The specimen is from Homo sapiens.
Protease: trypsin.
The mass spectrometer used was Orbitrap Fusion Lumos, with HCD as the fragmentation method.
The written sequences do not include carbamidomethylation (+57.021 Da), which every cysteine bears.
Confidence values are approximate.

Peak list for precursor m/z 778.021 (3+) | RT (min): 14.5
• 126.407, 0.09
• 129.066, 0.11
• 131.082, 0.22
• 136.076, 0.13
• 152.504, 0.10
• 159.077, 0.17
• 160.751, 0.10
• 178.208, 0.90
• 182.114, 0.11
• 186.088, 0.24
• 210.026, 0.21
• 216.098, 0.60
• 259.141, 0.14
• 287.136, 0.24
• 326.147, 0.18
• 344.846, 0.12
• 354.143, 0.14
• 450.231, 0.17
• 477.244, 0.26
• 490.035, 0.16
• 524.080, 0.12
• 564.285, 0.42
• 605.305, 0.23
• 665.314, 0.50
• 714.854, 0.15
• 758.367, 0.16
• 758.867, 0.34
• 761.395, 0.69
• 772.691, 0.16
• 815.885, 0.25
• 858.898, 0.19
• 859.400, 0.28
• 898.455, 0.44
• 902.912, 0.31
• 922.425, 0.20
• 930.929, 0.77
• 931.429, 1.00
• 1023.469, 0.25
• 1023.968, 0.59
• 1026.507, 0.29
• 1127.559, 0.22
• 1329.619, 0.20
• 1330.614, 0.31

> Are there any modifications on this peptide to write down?
No.

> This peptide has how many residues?
Number of residues: 26.

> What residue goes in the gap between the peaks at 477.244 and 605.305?
The gap amounts to 128.061; the matching residue is glutamine (Q) at residue mass 128.059.

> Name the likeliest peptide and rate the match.
1) SAGAGQGSSNSVSDTGAHGVQGSSAR (0.99)

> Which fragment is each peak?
[(931.429, "y20 2+ 13C"), (930.929, "y20 2+"), (761.395, "y8"), (216.098, "b3"), (1023.968, "y22 2+ 13C"), (665.314, "y14 2+"), (898.455, "y9"), (564.285, "y12 2+"), (1330.614, "y14 13C"), (1026.507, "y11"), (859.400, "y18 2+ 13C"), (477.244, "y5"), (1023.469, "y22 2+"), (287.136, "b4"), (186.088, "internal-GQ"), (605.305, "y6"), (131.082, "a2"), (1127.559, "y12"), (1329.619, "y14"), (922.425, "y20-NH3 2+"), (858.898, "y18 2+"), (326.147, "b5-H2O"), (159.077, "b2"), (758.367, "y16 2+"), (714.854, "y15 2+"), (259.141, "a4"), (129.066, "internal-AG")]

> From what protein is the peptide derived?
Histone-lysine N-methyltransferase SETD5 (SETD5, Q9C0A6), residues 1096 to 1121.